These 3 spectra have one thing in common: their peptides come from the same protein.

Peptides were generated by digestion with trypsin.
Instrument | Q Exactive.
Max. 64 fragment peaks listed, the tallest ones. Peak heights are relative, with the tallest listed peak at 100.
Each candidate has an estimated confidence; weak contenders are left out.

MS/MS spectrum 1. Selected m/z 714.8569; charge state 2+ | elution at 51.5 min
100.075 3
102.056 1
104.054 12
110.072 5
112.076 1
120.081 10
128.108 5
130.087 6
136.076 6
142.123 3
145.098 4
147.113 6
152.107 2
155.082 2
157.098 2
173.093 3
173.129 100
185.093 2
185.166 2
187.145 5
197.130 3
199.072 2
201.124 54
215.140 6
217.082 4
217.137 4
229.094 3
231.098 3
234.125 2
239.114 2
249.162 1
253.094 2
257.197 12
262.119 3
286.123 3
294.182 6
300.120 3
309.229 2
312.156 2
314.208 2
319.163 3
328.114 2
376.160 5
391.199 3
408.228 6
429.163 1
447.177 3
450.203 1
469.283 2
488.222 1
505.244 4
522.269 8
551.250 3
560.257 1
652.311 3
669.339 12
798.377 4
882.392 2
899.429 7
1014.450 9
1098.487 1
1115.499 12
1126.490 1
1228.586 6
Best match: TVLTDTEFNNFK
Confidence: very strong, 99%
Peaks accounted for: immonium E 102.056, immonium F 120.081, y1-NH3 130.087, y1 147.113, a2 173.129, int. LT-CO 187.145, int. LT-H2O 197.130, int. TD-H2O 199.072, b2 201.124, int. LT 215.140, int. TD 217.082, int. NN 229.094, int. TE 231.098, int. FN-CO 234.125, int. FN 262.119, y2 294.182, b3 314.208, int. FNN 376.160, y3-NH3 391.199, y3 408.228, y4-NH3 505.244, y4 522.269, y5-NH3 652.311, y5 669.339, y6 798.377, y7 899.429, y8 1014.450, y9-NH3 1098.487, y9 1115.499, y10 1228.586

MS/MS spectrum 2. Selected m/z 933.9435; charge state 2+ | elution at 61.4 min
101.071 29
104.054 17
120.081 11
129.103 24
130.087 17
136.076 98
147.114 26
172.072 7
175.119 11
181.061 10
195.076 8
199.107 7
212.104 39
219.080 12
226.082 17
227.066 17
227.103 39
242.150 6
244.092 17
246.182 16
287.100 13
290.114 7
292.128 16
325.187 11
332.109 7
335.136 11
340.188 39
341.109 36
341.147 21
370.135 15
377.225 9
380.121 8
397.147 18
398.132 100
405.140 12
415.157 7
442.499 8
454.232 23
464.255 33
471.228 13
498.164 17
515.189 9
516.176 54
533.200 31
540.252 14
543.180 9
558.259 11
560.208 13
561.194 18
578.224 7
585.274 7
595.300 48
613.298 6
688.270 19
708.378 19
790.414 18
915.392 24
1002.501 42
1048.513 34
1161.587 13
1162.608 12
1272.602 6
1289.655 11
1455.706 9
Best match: QDNGYQINPEIMSMVK
Confidence: very strong, 99%
Peaks accounted for: a1 101.071, immonium M 104.054, y1-H2O 129.103, y1-NH3 130.087, immonium Y 136.076, y1 147.114, int. NG 172.072, int. PE-CO 199.107, int. NP 212.104, int. MS 219.080, b2-H2O 226.082, b2-NH3 227.066, int. PE 227.103, int. QI 242.150, b2 244.092, y2 246.182, int. DNG 287.100, int. YQ 292.128, int. INP 325.187, int. NGY 335.136, int. PEI 340.188, b3-NH3 341.109, int. NPE 341.147, y3 377.225, b4-H2O 397.147, b4-NH3 398.132, b4 415.157, int. INPE 454.232, y4 464.255, int. PEIM 471.228, int. PEIMS 558.259, b5-H2O 560.208, b5-NH3 561.194, b5 578.224, y5 595.300, b6-H2O 688.270, y6 708.378, b8-H2O 915.392, y9 1048.513, y10 1161.587, b11 1272.602, y11 1289.655

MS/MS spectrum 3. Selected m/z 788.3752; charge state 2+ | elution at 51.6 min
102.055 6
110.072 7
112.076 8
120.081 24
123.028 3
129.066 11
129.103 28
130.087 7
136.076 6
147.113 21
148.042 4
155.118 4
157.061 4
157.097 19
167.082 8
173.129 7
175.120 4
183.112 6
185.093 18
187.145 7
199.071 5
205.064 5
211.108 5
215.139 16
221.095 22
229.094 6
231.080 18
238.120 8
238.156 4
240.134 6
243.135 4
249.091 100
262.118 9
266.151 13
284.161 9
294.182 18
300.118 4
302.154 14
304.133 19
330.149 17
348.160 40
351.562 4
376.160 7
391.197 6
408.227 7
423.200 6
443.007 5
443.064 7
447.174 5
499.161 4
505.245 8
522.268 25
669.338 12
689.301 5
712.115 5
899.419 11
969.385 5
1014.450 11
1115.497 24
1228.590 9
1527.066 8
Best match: M[Oxidation]TVLTDTEFNNFK
Confidence: very strong, 99%
Peaks accounted for: immonium E 102.055, immonium F 120.081, y1-H2O 129.103, y1-NH3 130.087, y1 147.113, b2-CH4SO 185.093, int. LT-CO 187.145, int. LT 215.139, a2 221.095, int. NN 229.094, b2-H2O 231.080, b2 249.091, int. FN 262.118, b3-CH4SO 284.161, y2 294.182, b3-H2O 330.149, b3 348.160, int. FNN 376.160, y3-NH3 391.197, y3 408.227, int. TDTE 447.174, y4-NH3 505.245, y4 522.268, y5 669.338, y7 899.419, y8 1014.450, y9 1115.497, y10 1228.590

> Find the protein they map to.
protein-glutamate O-methyltransferase (cheR, A0A0B7GS86, Treponema phagedenis).

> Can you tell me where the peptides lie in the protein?
MTVLTDTEFNNFK (1-13), TVLTDTEFNNFK (2-13), QDNGYQINPEIMSMVK (176-191).

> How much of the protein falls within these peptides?
11% (29 of 270 residues).